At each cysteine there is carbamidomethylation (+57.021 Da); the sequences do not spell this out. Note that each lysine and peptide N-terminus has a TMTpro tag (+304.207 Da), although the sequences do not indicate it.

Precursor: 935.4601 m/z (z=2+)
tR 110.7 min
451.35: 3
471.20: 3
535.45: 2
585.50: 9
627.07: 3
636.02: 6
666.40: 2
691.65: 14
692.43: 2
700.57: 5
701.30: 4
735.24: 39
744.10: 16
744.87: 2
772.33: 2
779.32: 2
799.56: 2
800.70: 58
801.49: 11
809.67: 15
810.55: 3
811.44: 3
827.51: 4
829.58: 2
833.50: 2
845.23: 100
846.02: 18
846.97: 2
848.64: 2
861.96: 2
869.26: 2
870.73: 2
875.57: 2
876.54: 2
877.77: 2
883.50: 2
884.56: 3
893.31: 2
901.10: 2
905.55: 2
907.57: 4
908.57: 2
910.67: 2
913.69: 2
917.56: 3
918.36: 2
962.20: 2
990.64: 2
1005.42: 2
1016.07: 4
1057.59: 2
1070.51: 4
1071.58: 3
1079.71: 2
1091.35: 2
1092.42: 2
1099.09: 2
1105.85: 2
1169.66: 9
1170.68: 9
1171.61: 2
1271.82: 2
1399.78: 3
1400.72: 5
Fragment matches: 471.20 [y4], 701.30 [y6], 535.45 [b2], 666.40 [b3], 779.32 [b4], 907.57 [b5], 1070.51 [b6], 1169.66 [b7], 1399.78 [b9], 908.57 [b5 isotope], 1071.58 [b6 isotope]
Best candidate: MVMLQYVTESMAY
Confidence in the match: confident
Could also be: nothing close
PTMs: only the fixed ones
Calculated monoisotopic mass: 1868.9047 Da
Intensity explained: 9%
Protein match: Very long-chain specific acyl-CoA dehydrogenase, mitochondrial (ACADVL, P49748)
Position in protein: 386-398
Cleavage: one end was not made by the enzyme
Stretches of unproven order: M1-V2, T8-E9, S10-Y13

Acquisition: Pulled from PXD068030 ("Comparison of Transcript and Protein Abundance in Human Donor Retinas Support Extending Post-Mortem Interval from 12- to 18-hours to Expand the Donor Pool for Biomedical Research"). Source species: Homo sapiens. Sample conditions: material: retina (macular punch inferior to fovea); mixed in multiplex: post-mortem interval 12 h and 18 h, 7 donors; fraction: high pH fraction 32% acetonitrile. Protease for the digest: trypsin. Fragmentation by CID; spectra measured on Orbitrap Eclipse. Fragments were measured at unit resolution, so match them within 0.5 m/z.